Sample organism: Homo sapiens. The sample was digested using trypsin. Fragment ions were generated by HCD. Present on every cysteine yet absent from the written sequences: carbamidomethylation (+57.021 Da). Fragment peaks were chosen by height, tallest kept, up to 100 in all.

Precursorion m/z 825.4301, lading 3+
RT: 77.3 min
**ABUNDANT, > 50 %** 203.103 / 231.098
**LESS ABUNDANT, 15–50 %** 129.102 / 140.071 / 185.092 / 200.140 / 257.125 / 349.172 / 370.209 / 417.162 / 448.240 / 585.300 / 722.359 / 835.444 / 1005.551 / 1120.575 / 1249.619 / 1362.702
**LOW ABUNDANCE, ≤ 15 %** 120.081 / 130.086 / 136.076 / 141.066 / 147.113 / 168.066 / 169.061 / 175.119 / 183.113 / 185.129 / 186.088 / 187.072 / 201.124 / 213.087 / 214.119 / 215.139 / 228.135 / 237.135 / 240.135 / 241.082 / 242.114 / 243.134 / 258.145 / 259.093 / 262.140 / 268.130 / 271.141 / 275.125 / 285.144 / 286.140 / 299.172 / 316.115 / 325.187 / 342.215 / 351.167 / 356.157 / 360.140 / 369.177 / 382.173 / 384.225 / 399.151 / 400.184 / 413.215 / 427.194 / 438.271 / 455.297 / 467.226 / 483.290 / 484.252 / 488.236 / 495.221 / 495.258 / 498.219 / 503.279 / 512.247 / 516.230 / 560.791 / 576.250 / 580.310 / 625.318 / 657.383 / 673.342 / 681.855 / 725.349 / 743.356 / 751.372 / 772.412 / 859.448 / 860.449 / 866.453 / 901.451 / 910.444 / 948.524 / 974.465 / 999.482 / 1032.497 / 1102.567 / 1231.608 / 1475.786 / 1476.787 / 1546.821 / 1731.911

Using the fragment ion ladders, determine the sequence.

Neutral precursor mass: 2473.268 Da, from m/z 825.4301 at charge 3+.

Reading the y ions from the C-terminus, with water plus a proton (19.018) as the start:
y1 147.113: +128.095 = K
y2 262.140: +115.027 = D
y3 349.172: +87.032 = S
y4 448.240: +99.068 = V
y5 585.300: +137.060 = H
y6 722.359: +137.059 = H
y7 835.444: +113.085 = L/I
y8 948.524: +113.080 = L/I
y9 1005.551: +57.027 = G
y10 1120.575: +115.024 = a mass that would fit D
y11 1249.619: +129.044 = E
y12 1362.702: +113.083 = L/I
y13 1475.786: +113.084 = L/I
y14 1546.821: +71.035 = A
y16 1731.911: +185.090 = maybe A + N, or G + Q; order not shown
From the final y ion to the whole peptide (MH+): 742.36 = a stretch of undetermined residues

b ladder from the N-terminus, baseline proton = 1.007:
b2 231.098: +230.091 = maybe E + T, or M + V; order not shown
b3 360.140: +129.042 = E
b4 417.162: +57.022 = G
b5 516.230: +99.068 = V
b7 743.356: +227.126 = maybe A + R, or L/I + N, or Q + V; order not shown
b? 999.482: +256.126 = a mass that would fit Q + Q

What the steps support is [230.091]EGV[227.126][185.090]ALLE[115.024]GLLHHVSDK; they leave the rest open. Leu and Ile weigh the same, so both are written L.

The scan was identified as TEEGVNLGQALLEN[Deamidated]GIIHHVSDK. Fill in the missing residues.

TE accounts for the 230.091 gap (calc. 230.090).
NL accounts for the 227.126 gap (calc. 227.127).
GQ accounts for the 185.090 gap (calc. 185.080).
N[Deamidated] accounts for the 115.024 gap (calc. 115.027).
Its calculated mass is 2473.245 Da, and the precursor gives 2473.268.

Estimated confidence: 0.90
Explained peaks:
a2: 203.103
b2: 231.098
y5: 585.300
y10: 1120.575
y9: 1005.551
y6: 722.359
y11: 1249.619
y3: 349.172
y12: 1362.702
internal-GQA: 257.125
y7: 835.444
b4: 417.162
y4: 448.240
internal-LGQA: 370.209
internal-NL-CO: 200.140
y1-H2O: 129.102
b3: 360.140
internal-NL: 228.135
a5: 488.236
internal-GQ: 186.088
y11-H2O: 1231.608
y13 iso1: 1476.787
y13: 1475.786
b2-H2O: 213.087
y1: 147.113
y14: 1546.821
internal-GVN: 271.141
internal-EG: 187.072
internal-LGQ: 299.172
y16++: 866.453
internal-EE-H2O: 241.082
b5: 516.230
internal-VN: 214.119
internal-HH: 275.125
internal-NLGQ: 413.215
internal-EGV: 286.140
b4-H2O: 399.151
y10++: 560.791
b7: 743.356
internal-EE: 259.093
b10: 999.482
y2: 262.140
internal-EEG: 316.115
internal-EGVN: 400.184
b5-H2O: 498.219
internal-LE: 243.134
internal-EG-H2O: 169.061
y12++: 681.855
y16: 1731.911
internal-EGV-H2O: 268.130
internal-HV: 237.135
y1-NH3: 130.086
y12-NH3++: 673.342
internal-LE-CO: 215.139
b7-H2O: 725.349
internal-AL: 185.129
y9++: 503.279
y11++: 625.318
y8: 948.524
y10-H2O: 1102.567
internal-GVNL: 384.225